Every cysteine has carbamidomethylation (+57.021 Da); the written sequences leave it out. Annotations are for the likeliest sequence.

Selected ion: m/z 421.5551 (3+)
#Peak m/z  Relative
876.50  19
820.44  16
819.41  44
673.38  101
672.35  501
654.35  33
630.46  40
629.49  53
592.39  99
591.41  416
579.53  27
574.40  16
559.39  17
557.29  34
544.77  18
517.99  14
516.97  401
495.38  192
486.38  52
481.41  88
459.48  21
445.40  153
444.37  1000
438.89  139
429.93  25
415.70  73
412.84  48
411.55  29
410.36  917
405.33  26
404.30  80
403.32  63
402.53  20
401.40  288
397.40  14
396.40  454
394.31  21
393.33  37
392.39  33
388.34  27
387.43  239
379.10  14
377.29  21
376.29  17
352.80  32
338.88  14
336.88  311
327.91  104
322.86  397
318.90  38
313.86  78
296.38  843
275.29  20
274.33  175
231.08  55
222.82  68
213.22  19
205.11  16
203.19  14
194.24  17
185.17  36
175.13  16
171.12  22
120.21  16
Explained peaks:
mz,ion
274.33,y2
387.43,y3
444.37,y4
222.82,y4++
591.41,y5
296.38,y5++
352.80,y6++
459.48,y8++
516.97,y9++
231.08,b2
672.35,b6
336.88,b6++
819.41,b7
410.36,b7++
438.89,b8++
495.38,b9++
654.35,b6-H2O
327.91,b6-H2O++
401.40,b7-H2O++
486.38,b9-H2O++
388.34,y3 M+1
445.40,y4 M+1
592.39,y5 M+1
673.38,b6 M+1
820.44,b7 M+1
Possible sequences: {"DDDRGLFGLVR": "confident, 99%"}
PTMs: none
Molecular formula: C54H87N17O18
Precursor mass error: +1.6 ppm
Bond coverage: 7 of 10
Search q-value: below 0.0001
Protein: Protocadherin Fat 4 (CGI_10011029, K1QB61)
Protein positions: 1203-1213
Neutral mass: 1261.643 Da

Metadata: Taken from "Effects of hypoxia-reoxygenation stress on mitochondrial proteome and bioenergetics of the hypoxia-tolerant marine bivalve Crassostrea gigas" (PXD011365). organism=Magallana gigas. The protease here was trypsin. MS2 resolution: low (0.5 m/z tolerance).